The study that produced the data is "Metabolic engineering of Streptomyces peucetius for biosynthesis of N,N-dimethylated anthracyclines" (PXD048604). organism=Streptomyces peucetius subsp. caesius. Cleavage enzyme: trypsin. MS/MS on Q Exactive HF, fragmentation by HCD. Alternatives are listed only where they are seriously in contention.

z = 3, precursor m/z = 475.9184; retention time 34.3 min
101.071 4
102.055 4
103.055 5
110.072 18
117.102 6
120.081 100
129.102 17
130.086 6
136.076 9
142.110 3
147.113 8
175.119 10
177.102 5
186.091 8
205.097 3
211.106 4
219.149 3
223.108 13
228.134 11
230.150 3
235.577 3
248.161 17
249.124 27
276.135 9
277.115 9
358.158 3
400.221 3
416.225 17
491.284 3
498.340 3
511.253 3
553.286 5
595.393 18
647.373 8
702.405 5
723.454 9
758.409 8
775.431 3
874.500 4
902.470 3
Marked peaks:
147.113	y_1 +K
248.161	y_2 +T
491.284	y_4 +KD
647.373	y_6 +GV
775.431	y_7 +Q
874.500	y_8 +V
277.115	b_2 +FE
129.102	y_1-H2O
130.086	y_1-NH3
230.150	y_2-H2O
758.409	y_7-NH3
249.124	a_2
177.102	int GF-CO
205.097	int GF
228.134	int VQ
276.135	int AGF
400.221	int GVKD
101.071	immonium Q
102.055	immonium E
120.081	immonium F
Suggested sequence: FEAGFVQGVKDTK (prob. 0.99)
PTMs: none | Elemental formula: C65H100N16O20 | Precursor error: +2.4 ppm | Intensity explained: 63% | Cleavages seen: 7 of 12 | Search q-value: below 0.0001 | Protein match: BMP family ABC transporter substrate-binding protein (OGH68_22815, A0ABY6IAH3) | Protein positions: 181-193 | Species: Streptomyces peucetius | Neutral mass: 1424.733 Da | Residues the ladder does not order: F1-E2, A3-F5, G8-V9, K10-D11